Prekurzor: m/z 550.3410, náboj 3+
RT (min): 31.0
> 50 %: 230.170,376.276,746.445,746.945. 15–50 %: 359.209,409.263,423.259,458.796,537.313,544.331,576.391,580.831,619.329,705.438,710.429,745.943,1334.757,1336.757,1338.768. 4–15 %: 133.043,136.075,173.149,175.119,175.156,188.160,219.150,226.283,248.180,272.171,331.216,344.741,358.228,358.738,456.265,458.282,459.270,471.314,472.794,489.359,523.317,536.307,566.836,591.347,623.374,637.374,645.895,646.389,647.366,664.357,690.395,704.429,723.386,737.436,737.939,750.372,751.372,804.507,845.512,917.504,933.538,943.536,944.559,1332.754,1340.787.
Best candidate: [+229.1629]-EK[+229.1629]EVESLK[+229.1629] (prob. 99%)
Mods: a TMT 6/10/11-plex tag on the N-terminus, a TMT 6/10/11-plex tag on K2 and a TMT 6/10/11-plex tag on K8
Calculated mass: 1648.0016 Da
Mass error: -0.2 ppm
Share of listed intensity explained: 37%
Cleavages seen: 7 of 7
Protein: Biorientation of chromosomes in cell division protein 1-like 1 (BOD1L1, Q8NFC6)
Position in protein: 366-373
Species: Homo sapiens
Peak annotations: 230.17 intact tag | 331.22 a1 | 358.74 b2^2+ | 359.21 b1 | 376.28 y1 | 423.26 b3^2+ | 472.79 b4^2+ | 489.36 y2 | 537.31 b5^2+ | 544.33 prec-H2O^3+ | 576.39 y3 | 580.83 b6^2+ | 637.37 b7^2+ | 705.44 y4 | 804.51 y5 | 845.51 b3 | 933.54 y6

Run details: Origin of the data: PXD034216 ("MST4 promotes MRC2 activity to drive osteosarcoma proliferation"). Derived from Homo sapiens. Recorded for this sample: strain: SaOS-2; material: osteosarcoma cells; tmt mix: MST4 overexpression and empty vector control, three replicates each. For digestion, trypsin was used. Peptides were fragmented with HCD and the spectra were recorded on Orbitrap Fusion.